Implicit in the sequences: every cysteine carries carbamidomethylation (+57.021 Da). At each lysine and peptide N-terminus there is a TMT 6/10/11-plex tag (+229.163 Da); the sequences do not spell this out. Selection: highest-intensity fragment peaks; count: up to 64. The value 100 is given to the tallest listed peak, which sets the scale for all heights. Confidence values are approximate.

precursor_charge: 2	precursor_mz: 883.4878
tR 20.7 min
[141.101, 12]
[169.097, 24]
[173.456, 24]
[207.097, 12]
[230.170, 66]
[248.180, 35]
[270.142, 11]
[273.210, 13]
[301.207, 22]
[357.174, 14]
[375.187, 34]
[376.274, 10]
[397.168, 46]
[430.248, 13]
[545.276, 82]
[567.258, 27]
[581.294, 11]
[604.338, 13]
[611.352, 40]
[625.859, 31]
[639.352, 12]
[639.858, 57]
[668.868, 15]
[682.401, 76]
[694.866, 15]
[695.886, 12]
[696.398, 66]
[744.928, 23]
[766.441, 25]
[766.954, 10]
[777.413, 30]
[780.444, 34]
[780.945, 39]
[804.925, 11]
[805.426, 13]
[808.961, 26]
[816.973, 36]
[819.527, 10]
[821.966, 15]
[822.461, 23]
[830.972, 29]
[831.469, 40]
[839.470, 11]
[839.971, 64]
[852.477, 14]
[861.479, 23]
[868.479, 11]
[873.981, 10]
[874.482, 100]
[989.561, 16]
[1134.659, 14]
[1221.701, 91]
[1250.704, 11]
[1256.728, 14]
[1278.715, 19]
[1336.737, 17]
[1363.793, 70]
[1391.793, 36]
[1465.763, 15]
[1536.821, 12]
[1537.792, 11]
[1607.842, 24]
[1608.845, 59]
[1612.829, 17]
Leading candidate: no peptide assigned

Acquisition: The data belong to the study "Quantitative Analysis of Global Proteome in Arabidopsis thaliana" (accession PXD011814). Source species: Arabidopsis thaliana. Recorded for this sample: material: seedling. Digestion: trypsin. Setup: Q Exactive, HCD.